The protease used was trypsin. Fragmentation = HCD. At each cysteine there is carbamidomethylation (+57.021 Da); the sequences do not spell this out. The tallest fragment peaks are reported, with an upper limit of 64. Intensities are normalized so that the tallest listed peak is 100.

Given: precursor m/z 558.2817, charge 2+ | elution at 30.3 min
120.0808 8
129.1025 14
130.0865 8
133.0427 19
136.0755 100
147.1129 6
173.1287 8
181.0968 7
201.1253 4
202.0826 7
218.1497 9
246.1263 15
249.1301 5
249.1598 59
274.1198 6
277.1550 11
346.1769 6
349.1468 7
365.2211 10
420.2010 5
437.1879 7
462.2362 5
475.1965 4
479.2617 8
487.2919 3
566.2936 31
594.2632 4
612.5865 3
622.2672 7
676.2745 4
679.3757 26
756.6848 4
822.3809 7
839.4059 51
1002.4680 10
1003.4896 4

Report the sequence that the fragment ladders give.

Charge 2+ and m/z 558.2817 put the neutral mass of the precursor at 1114.549 Da.

Reading from the C-terminal end, the y series starts at water plus a proton (19.018):
y1 147.1129: +128.0951 = K
y2 218.1497: +71.0368 = A
y3 365.2211: +147.0714 = F
y4 479.2617: +114.0406 = N
y5 566.2936: +87.0319 = S
y6 679.3757: +113.0821 = L/I
y7 839.4059: +160.0302 = C(+57.02)
y8 1002.4680: +163.0621 = Y
Difference between MH+ and the last y ion: 113.09 = L/I

Series: b; read from: N-terminus; start: a proton (1.007):
b2 277.1550: +276.1477 = a gap that fits L/I + Y (order open)
b3 437.1879: +160.0329 = C(+57.02)

The spectrum is assigned to LYCISNFAK, calculated mass 1114.548 Da. These steps cannot tell L from I.

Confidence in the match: firm
Labelled peaks: 120.0808 = imm. F, 129.1025 = y_1-H2O, 130.0865 = y_1-NH3, 133.0427 = imm. C(cam), 136.0755 = imm. Y, 147.1129 = y_1, 201.1253 = y_2-NH3, 202.0826 = SN internal, 218.1497 = y_2, 246.1263 = CI-CO internal, 249.1598 = a_2, 274.1198 = CI internal, 277.1550 = b_2, 365.2211 = y_3, 420.2010 = y_7++, 437.1879 = b_3, 462.2362 = y_4-NH3, 475.1965 = CISN internal, 479.2617 = y_4, 566.2936 = y_5, 679.3757 = y_6, 822.3809 = y_7-NH3, 839.4059 = y_7, 1002.4680 = y_8